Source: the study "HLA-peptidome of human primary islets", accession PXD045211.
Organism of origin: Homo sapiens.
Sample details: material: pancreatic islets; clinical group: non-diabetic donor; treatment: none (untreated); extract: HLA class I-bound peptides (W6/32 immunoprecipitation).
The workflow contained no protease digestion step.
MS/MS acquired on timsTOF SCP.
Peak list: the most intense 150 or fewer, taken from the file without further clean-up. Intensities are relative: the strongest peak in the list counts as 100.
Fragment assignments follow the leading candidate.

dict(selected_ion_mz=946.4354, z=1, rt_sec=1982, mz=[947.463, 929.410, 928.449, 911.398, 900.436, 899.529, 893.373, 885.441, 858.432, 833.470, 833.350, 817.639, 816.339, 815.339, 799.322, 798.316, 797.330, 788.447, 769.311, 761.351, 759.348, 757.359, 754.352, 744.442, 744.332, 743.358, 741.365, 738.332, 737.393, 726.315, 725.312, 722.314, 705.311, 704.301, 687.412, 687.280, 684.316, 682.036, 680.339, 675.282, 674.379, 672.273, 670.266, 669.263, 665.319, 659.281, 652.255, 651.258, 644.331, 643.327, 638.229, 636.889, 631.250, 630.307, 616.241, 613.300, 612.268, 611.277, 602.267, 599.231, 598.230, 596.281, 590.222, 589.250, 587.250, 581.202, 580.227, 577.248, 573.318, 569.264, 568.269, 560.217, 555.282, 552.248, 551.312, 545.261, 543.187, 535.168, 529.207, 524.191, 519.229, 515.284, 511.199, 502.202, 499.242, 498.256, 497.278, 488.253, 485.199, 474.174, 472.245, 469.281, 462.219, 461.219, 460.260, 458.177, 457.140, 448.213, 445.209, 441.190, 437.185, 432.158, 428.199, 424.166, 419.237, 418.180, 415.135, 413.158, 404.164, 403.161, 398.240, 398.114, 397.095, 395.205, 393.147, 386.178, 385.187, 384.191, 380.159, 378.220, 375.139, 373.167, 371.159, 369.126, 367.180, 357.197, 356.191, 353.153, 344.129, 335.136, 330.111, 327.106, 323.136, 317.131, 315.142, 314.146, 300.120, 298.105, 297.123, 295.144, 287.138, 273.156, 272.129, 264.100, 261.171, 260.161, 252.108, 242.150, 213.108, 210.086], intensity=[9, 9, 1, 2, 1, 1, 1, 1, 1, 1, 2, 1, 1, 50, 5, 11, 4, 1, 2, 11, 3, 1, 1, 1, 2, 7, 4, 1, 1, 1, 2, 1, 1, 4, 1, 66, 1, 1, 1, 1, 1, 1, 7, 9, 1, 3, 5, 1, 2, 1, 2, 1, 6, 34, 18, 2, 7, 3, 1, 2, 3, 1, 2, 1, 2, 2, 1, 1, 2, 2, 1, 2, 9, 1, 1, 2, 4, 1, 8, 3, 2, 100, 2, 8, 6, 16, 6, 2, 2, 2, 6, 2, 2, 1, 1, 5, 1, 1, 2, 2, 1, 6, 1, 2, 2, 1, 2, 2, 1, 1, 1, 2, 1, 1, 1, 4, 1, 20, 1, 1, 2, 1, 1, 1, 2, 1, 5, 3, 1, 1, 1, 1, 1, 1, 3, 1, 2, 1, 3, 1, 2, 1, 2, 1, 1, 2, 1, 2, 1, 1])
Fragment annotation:
| m/z | ion |
|---|---|
| 260.161 | y2 |
| 515.284 | y5 |
| 630.307 | y6 |
| 761.351 | y7 |
| 317.131 | b3 |
| 432.158 | b4 |
| 529.207 | b5 |
| 616.241 | b6 |
| 687.280 | b7 |
| 815.339 | b8 |
| 242.150 | y2-H2O |
| 497.278 | y5-H2O |
| 498.256 | y5-NH3 |
| 744.332 | y7-NH3 |
| 415.135 | b4-NH3 |
| 511.199 | b5-H2O |
| 598.230 | b6-H2O |
| 669.263 | b7-H2O |
| 797.330 | b8-H2O |
| 798.316 | b8-NH3 |
| 404.164 | a4 |
| 659.281 | a7 |
| 929.410 | prec-NH3 |
| 287.138 | int. SAQ |
| 300.120 | int. DPS |
| 344.129 | int. MDP |
| 371.159 | int. DPSA |
| 375.139 | int. QMD |
| 384.191 | int. PSAQ |
| 599.231 | b6-H2O 13C |
| 670.266 | b7-H2O 13C |
| 799.322 | b8-NH3 13C |
| 816.339 | b8 13C |
Best match: GQMDPSAQI
Posterior probability: 0.99
Mods: none | Elemental formula: C38H63N11O15S | Intensity explained: 64% | Source protein: Integrator complex subunit 1 (INTS1, Q8N201) | Species: Homo sapiens | Measured neutral mass: 945.428 Da | Residues whose order the peaks leave open: G1-Q2